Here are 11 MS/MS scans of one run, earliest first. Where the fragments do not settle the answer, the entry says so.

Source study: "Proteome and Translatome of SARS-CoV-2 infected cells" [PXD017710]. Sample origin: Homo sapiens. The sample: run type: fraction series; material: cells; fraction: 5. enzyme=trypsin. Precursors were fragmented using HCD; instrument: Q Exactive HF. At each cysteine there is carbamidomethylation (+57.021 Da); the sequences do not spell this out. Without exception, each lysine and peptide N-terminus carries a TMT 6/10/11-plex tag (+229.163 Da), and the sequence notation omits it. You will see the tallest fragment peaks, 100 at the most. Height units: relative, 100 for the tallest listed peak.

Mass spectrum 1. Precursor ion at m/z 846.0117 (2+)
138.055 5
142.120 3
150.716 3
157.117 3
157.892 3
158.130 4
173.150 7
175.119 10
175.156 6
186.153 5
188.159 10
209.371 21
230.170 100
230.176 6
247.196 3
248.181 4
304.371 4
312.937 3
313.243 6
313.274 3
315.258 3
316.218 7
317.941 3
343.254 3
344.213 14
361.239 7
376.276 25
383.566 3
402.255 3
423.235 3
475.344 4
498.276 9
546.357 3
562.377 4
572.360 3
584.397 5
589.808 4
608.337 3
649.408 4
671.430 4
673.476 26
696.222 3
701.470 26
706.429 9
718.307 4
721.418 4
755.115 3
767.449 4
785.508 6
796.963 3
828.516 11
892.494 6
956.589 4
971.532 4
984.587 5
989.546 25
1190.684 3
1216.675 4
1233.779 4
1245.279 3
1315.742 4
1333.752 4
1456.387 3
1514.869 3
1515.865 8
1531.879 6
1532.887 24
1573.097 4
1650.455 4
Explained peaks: 230.170 = tag ion, 316.218 = a1, 344.213 = b1, 376.276 = y1, 475.344 = y2, 562.377 = y3, 608.337 = b8²⁺, 649.408 = y4, 673.476 = a2, 701.470 = b2, 706.429 = y5, 892.494 = y7, 956.589 = a5, 971.532 = y8-H2O, 984.587 = b5, 989.546 = y8
ID: NKPGEGSSVK picked at isotope +1 (confident)
Modified residues: only the fixed ones | Protein match: A-kinase anchor protein 7 isoforms alpha and beta (AKAP7, O43687) | Protein's organism: Homo sapiens

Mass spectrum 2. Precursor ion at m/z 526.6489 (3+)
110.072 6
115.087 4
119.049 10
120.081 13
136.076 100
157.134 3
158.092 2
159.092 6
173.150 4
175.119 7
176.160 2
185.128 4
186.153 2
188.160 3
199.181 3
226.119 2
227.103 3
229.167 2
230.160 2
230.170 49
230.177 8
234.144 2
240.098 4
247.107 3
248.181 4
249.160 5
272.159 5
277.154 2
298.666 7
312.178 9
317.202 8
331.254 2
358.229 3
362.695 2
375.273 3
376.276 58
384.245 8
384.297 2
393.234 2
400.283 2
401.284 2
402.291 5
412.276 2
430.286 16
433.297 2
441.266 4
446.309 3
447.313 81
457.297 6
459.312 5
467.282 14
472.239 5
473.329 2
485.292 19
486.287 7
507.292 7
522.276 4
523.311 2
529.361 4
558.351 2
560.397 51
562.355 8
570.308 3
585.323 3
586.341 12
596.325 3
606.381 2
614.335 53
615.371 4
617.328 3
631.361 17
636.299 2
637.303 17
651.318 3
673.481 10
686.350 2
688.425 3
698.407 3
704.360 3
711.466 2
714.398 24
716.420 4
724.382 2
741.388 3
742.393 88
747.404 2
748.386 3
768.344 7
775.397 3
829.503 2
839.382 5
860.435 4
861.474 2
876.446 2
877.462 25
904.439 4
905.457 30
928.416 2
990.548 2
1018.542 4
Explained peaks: 136.076 = immonium Y, 157.134 = LA-CO internal, 185.128 = LA internal, 230.170 = tag ion, 249.160 = YL-CO internal, 277.154 = YL internal, 376.276 = y1, 384.245 = b2, 430.286 = y2-NH3, 447.313 = y2, 457.297 = a3, 467.282 = b3-H2O, 485.292 = b3, 560.397 = y3, 586.341 = a4, 596.325 = b4-H2O, 614.335 = b4, 673.481 = y4, 714.398 = a5, 724.382 = b5-H2O, 742.393 = b5, 877.462 = a6, 905.457 = b6, 990.548 = a7, 1018.542 = b7
ID: PGTEQYLLAK (confident)
Modified residues: only the fixed ones | Protein match: Sorting nexin-9 (SNX9, Q9Y5X1) | Protein's organism: Homo sapiens

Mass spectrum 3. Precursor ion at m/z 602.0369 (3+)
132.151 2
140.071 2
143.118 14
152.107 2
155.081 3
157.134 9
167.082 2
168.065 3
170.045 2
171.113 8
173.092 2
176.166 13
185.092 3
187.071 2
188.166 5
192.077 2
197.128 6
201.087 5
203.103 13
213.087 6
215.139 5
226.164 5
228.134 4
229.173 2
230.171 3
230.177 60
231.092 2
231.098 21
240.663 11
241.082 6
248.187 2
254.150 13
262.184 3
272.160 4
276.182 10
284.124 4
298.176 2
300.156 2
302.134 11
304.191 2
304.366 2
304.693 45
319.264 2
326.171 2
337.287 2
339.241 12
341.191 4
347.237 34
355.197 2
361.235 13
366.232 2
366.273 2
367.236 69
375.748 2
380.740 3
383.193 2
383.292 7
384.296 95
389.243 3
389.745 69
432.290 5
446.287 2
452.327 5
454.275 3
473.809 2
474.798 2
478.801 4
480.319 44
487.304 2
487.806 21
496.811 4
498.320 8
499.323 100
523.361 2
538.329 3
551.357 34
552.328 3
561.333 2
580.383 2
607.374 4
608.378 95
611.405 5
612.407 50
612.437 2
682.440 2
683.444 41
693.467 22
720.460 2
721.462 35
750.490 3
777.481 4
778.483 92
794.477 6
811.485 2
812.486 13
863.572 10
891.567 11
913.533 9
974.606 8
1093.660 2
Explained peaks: none made
ID: unassigned

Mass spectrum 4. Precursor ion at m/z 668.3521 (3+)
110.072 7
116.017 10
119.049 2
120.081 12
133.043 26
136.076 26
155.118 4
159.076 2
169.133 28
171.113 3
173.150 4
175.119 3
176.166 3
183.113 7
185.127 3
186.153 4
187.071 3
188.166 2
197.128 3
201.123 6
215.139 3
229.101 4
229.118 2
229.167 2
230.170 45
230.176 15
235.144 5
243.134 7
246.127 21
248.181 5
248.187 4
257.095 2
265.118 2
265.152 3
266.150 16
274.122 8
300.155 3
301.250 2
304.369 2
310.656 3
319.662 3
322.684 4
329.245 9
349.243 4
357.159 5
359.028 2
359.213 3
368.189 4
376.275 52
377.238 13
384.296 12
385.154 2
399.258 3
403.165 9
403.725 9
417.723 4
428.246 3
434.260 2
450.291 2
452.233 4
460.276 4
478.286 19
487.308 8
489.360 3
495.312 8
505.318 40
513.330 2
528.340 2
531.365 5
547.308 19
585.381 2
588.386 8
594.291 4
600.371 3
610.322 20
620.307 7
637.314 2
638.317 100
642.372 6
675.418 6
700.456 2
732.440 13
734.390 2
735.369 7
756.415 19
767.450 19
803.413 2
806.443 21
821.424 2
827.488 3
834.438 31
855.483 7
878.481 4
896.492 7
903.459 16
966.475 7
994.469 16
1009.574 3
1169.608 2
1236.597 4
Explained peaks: 120.081 = immonium F, 133.043 = immonium C(cam), 136.076 = immonium Y, 169.133 = PV-CO internal, 197.128 = PV internal, 201.123 = EV-CO internal, 215.139 = LE-CO internal, 229.118 = EV internal, 230.170 = tag ion, 243.134 = LE internal, 246.127 = CL-CO internal, 274.122 = CL internal, 349.243 = a1, 357.159 = CPV internal, 376.275 = y1, 377.238 = b1, 385.154 = CLE-H2O internal, 403.165 = CLE internal, 450.291 = a2, 460.276 = b2-H2O, 478.286 = b2, 487.308 = y2-H2O, 505.318 = y2, 610.322 = a3, 620.307 = b3-H2O, 638.317 = b3, 735.369 = b4, 767.450 = y4, 806.443 = a5, 834.438 = b5, 878.481 = y5-H2O, 896.492 = y5, 966.475 = a6, 994.469 = b6, 1009.574 = y6, 1169.608 = y7, 1236.597 = b8
ID: FTCPVCLEVYEK (confident)
Modified residues: only the fixed ones | Protein match: E3 ubiquitin-protein ligase RNF114 (RNF114, Q9Y508) | Protein's organism: Homo sapiens

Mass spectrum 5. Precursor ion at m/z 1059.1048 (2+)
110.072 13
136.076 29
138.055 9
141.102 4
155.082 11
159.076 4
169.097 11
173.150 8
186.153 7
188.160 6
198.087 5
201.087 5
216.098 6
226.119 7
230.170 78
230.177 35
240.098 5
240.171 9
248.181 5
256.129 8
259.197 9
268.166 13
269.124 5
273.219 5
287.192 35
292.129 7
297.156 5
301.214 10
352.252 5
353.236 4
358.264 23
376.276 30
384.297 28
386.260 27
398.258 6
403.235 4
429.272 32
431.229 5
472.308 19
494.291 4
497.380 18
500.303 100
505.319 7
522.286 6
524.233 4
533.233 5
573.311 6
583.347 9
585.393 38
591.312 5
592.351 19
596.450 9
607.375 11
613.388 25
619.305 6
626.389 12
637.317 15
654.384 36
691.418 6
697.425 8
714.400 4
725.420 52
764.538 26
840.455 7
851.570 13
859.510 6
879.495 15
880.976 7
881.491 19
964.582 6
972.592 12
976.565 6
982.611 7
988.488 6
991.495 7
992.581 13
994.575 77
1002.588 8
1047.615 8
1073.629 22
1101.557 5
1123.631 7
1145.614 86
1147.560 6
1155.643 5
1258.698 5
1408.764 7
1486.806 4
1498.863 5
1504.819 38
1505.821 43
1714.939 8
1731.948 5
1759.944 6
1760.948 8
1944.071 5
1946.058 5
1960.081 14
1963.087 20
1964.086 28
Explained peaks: 226.119 = PGA internal, 230.170 = tag ion, 259.197 = a1, 268.166 = LPG internal, 287.192 = b1, 297.156 = PGAA internal, 358.264 = a2, 376.276 = y1, 386.260 = b2, 472.308 = a3, 500.303 = b3, 505.319 = y2, 533.233 = PGAAVD[+21.9819] internal, 585.393 = a4, 592.351 = y3, 613.388 = b4, 691.418 = y4, 859.510 = y6, 972.592 = y7, 1145.614 = b10, 1258.698 = b11, 1486.806 = y13-H2O, 1504.819 = y13, 1505.821 = y13 iso1, 1731.948 = y15
ID: GVNLPGAAVDLPAVSEK with a sodium ion in place of a proton (+21.982 Da); the site is not settled (fairly confident)
Protein match: Pyruvate kinase PKM (PKM, P14618) | Protein's organism: Homo sapiens

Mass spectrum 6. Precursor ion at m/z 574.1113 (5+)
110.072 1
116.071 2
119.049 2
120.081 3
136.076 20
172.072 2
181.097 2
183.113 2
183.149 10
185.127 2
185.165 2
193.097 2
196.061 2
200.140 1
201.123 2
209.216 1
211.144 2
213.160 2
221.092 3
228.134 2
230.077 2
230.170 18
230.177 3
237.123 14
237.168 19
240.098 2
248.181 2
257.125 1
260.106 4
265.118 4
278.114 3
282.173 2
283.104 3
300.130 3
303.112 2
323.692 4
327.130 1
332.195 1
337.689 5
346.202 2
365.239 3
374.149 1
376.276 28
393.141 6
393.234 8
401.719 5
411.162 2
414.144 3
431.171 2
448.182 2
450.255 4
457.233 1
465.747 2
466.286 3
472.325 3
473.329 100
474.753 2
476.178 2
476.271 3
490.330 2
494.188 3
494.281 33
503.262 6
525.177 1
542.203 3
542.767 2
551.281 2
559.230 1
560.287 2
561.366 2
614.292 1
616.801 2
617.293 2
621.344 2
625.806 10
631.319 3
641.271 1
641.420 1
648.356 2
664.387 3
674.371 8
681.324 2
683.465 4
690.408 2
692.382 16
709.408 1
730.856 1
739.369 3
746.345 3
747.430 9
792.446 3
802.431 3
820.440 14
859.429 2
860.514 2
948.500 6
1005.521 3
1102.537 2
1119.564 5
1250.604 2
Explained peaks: 136.076 = immonium Y, 172.072 = GN internal, 183.113 = VT-H2O internal, 183.149 = PI-CO internal, 185.165 = VL-CO internal, 193.097 = YG-CO internal, 200.140 = QV-CO internal, 201.123 = VT internal, 211.144 = PI internal, 213.160 = VL internal, 221.092 = YG internal, 228.134 = QV internal, 230.077 = GGD internal, 230.170 = tag ion, 237.123 = TY-CO internal, 237.168 = y2²⁺, 257.125 = QQ internal, 260.106 = MQ internal, 265.118 = TY internal, 278.114 = YGG internal, 300.130 = QGN internal, 303.112 = GNM internal, 327.130 = GGDP internal, 365.239 = a1, 374.149 = NMQ internal, 376.276 = y1, 393.141 = YGGD internal, 393.234 = b1, 431.171 = QGNM internal, 466.286 = a2, 473.329 = y2, 476.271 = b2-H2O, 494.281 = b2, 664.387 = a4, 674.371 = b4-H2O, 683.465 = y4, 692.382 = b4, 792.446 = a5, 802.431 = b5-H2O, 820.440 = b5, 948.500 = b6, 1005.521 = b7, 1102.537 = b8-NH3, 1119.564 = b8, 1250.604 = b9
ID: YTPTQQGNMQVLVTYGGDPIPK picked at isotope +1 (confident)
Modified residues: only the fixed ones | Protein match: Filamin-B (FLNB, O75369) | Protein's organism: Homo sapiens

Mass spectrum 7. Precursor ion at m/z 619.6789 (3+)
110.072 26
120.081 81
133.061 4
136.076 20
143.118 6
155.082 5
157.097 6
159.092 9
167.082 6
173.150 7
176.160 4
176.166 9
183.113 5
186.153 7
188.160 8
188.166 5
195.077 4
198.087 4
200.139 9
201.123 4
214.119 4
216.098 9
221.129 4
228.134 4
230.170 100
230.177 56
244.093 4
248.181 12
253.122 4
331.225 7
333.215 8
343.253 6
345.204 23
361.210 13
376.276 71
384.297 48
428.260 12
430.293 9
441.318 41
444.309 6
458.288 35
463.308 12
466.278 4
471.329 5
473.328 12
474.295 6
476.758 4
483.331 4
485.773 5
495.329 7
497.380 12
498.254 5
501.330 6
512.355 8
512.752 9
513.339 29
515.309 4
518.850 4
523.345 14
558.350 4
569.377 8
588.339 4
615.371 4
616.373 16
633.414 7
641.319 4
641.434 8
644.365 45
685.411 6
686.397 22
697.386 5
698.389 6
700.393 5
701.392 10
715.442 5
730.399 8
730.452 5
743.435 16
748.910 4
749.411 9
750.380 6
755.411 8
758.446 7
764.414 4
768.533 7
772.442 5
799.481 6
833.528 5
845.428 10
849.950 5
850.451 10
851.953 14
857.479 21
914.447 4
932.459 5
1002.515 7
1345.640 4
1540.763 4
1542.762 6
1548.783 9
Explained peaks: 230.170 = tag ion, 333.215 = a1, 361.210 = b1, 376.276 = y1, 463.308 = y2, 474.295 = b2, 485.773 = y7²⁺, 588.339 = b3, 633.414 = y4, 730.452 = a5, 748.910 = y12²⁺, 758.446 = b5, 833.528 = y6
ID: MLNGLEDSIGLSK + a sodium ion in place of a proton (+21.982 Da) (site open) (tentative)

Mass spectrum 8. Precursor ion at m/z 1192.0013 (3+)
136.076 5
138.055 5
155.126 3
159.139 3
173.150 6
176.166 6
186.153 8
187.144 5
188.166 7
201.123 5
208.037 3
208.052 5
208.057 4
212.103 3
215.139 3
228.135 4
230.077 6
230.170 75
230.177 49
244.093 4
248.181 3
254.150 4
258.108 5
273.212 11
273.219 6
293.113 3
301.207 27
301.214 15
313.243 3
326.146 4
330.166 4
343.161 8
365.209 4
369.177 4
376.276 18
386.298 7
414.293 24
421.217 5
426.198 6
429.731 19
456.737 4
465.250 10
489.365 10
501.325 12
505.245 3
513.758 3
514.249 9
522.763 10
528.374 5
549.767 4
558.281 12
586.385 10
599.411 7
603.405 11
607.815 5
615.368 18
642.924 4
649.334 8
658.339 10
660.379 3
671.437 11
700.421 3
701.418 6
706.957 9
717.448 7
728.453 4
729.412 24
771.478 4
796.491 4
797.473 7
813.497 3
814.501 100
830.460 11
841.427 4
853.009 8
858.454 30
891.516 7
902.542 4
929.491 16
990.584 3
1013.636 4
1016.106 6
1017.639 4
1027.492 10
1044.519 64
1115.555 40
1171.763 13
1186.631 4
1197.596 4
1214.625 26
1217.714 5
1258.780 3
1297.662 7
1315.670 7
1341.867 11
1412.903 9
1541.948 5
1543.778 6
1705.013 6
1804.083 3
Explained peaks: 136.076 = immonium Y, 187.144 = TL-CO internal, 201.123 = IS internal, 212.103 = PN internal, 215.139 = TL internal, 228.135 = NL internal, 230.077 = DGG internal, 230.170 = tag ion, 244.093 = NE internal, 258.108 = ADA internal, 273.212 = a1, 293.113 = YE internal, 301.207 = b1, 326.146 = PNN internal, 330.166 = TLD internal, 343.161 = LDGG internal, 376.276 = y1, 386.298 = a2, 414.293 = b2, 489.365 = y2, 501.325 = b3, 528.374 = GLK internal, 586.385 = y6²⁺, 599.411 = AGLK internal, 603.405 = y3, 615.368 = b4, 642.924 = y7²⁺, 671.437 = y8²⁺, 700.421 = y4-NH3, 701.418 = a5, 706.957 = y9²⁺, 717.448 = y4, 729.412 = b5, 771.478 = y10²⁺, 797.473 = y5-NH3, 814.501 = y5, 830.460 = a6, 841.427 = b6-NH3, 853.009 = y11²⁺, 858.454 = b6, 902.542 = y12²⁺, 929.491 = b7, 1016.106 = y15²⁺, 1027.492 = b8-NH3, 1044.519 = b8, 1115.555 = b9, 1171.763 = y6, 1186.631 = a10, 1197.596 = b10-NH3, 1214.625 = b10, 1297.662 = b11-H2O, 1315.670 = b11, 1341.867 = y8, 1412.903 = y9, 1541.948 = y10, 1543.778 = b13, 1705.013 = y11, 1804.083 = y12
ID: AISNNEADAVTLDGGLVYEAGLKPNNLK (confident)
Modified residues: only the fixed ones | Protein match: Serotransferrin (TF, Q29443) | Protein's organism: Bos taurus

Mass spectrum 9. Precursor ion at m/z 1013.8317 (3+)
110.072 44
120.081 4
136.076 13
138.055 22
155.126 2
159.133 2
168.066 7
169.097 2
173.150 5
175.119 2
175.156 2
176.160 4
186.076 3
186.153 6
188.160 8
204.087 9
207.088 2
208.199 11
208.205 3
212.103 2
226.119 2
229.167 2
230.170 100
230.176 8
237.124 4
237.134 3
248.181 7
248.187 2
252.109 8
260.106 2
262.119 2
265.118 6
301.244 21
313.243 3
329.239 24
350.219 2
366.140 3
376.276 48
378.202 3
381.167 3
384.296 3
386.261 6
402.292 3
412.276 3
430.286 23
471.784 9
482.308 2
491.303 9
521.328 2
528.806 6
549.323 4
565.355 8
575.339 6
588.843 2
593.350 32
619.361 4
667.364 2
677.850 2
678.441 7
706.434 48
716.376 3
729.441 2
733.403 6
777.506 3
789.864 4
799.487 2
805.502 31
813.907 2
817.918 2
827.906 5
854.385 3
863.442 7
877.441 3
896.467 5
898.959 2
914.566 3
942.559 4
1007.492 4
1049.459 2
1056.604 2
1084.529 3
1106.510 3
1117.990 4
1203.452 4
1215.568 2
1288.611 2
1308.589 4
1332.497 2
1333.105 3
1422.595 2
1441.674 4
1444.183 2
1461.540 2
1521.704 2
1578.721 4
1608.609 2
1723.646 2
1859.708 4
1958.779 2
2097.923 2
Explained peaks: none made
ID: no reliable match

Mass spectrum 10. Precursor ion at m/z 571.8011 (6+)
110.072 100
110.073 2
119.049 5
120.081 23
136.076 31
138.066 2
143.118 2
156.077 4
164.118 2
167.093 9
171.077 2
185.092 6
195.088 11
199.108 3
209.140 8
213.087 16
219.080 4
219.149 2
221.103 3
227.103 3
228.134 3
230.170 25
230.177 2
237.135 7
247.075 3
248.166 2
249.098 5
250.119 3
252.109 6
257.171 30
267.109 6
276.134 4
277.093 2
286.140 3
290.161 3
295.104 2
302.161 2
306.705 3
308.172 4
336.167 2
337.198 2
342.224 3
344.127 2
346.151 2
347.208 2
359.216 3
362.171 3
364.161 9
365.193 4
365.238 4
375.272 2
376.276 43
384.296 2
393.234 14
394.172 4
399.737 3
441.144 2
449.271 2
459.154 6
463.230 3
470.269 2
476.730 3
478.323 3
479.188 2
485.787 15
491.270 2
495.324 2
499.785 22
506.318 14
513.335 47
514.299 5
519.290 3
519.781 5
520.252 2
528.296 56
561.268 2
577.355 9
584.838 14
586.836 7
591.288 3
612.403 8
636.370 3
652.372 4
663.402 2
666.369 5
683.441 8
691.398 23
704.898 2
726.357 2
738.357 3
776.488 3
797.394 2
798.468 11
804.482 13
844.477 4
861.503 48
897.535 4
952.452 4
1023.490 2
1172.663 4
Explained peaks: 110.072 = immonium H, 120.081 = immonium F, 136.076 = immonium Y, 167.093 = GH-CO internal, 185.092 = PD-CO internal, 195.088 = GH internal, 199.108 = PE-CO internal, 209.140 = HV-CO internal, 213.087 = PD internal, 219.080 = DM-CO internal, 227.103 = PE internal, 228.134 = NL internal, 230.170 = tag ion, 237.135 = HV internal, 247.075 = DM internal, 249.098 = EH-H2O internal, 252.109 = GHG internal, 257.171 = y2²⁺, 267.109 = EH internal, 276.134 = GAF internal, 286.140 = VDA internal, 306.705 = y3²⁺, 308.172 = LGH internal, 342.224 = y4²⁺, 344.127 = PDM internal, 346.151 = PEH-H2O internal, 362.171 = FVD internal, 364.161 = PEH internal, 365.193 = LGHG internal, 365.238 = a1, 376.276 = y1, 393.234 = b1, 399.737 = y5²⁺, 449.271 = y6²⁺, 459.154 = PDMD internal, 463.230 = PEHV internal, 470.269 = y11³⁺, 478.323 = a2, 479.188 = DPEH internal, 491.270 = b7-NH3²⁺, 495.324 = y2-H2O, 499.785 = b7²⁺, 506.318 = b2, 513.335 = y2, 519.290 = b8-H2O²⁺, 519.781 = b8-NH3²⁺, 520.252 = PEHVG internal, 528.296 = b8²⁺, 577.355 = b3, 584.838 = b9²⁺, 586.836 = y9²⁺, 591.288 = PEHVGA internal, 612.403 = y3, 636.370 = y10²⁺, 663.402 = a4, 666.369 = b10²⁺, 683.441 = y4, 691.398 = b4, 704.898 = y11²⁺, 776.488 = a5, 798.468 = y5, 804.482 = b5, 844.477 = b6-NH3, 861.503 = b6, 897.535 = y6, 1172.663 = y9
ID: YIANLGHGLYPDMDPEHVGAFVDAVHK picked at isotope +2 (confident)
Modified residues: only the fixed ones | Protein match: Uroporphyrinogen decarboxylase (UROD, P06132) | Protein's organism: Homo sapiens

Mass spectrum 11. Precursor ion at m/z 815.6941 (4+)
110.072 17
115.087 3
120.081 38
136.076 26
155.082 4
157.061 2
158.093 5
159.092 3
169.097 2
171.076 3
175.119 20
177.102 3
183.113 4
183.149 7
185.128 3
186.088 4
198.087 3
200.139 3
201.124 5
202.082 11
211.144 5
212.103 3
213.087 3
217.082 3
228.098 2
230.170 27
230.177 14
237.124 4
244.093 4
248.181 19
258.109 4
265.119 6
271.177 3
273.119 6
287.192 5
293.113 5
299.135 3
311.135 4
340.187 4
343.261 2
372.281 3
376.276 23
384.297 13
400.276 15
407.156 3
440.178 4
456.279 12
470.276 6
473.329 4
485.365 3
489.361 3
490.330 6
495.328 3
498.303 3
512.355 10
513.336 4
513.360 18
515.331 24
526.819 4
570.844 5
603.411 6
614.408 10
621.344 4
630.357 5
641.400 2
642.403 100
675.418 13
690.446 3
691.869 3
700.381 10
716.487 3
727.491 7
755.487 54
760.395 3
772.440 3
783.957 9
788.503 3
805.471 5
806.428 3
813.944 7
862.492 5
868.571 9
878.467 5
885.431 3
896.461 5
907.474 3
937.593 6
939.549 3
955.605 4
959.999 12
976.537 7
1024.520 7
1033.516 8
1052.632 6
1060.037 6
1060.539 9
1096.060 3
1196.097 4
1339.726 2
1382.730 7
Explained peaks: 110.072 = immonium H, 136.076 = immonium Y, 158.093 = y1-NH3, 175.119 = y1, 183.113 = IS-H2O internal, 183.149 = IP-CO internal, 186.088 = NA internal, 201.124 = IS internal, 202.082 = SN internal, 211.144 = IP internal, 230.170 = tag ion, 244.093 = EN internal, 265.119 = EY-CO internal, 271.177 = y2-NH3, 273.119 = SNA internal, 287.192 = b1, 293.113 = EY internal, 372.281 = a2, 400.276 = b2, 407.156 = YEN internal, 485.365 = a3, 498.303 = y4-NH3, 513.360 = b3, 515.331 = y4, 614.408 = a4, 630.357 = y5, 642.403 = b4, 691.869 = y11-NH3²⁺, 700.381 = y11²⁺, 727.491 = a5, 755.487 = b5, 813.944 = y13²⁺, 868.571 = b6, 878.467 = y14²⁺, 896.461 = y7, 937.593 = b7-H2O, 955.605 = b7, 959.999 = y15²⁺, 1024.520 = y16²⁺, 1033.516 = y8, 1060.037 = y17²⁺, 1060.539 = y17²⁺ iso1, 1196.097 = y20²⁺, 1382.730 = y11-NH3
ID: GLIEIISNAAEYENIPIRHHEDNLLR picked at isotope +1 (confident)
Modified residues: only the fixed ones | Protein match: U5 small nuclear ribonucleoprotein 200 kDa helicase (SNRNP200, O75643) | Protein's organism: Homo sapiens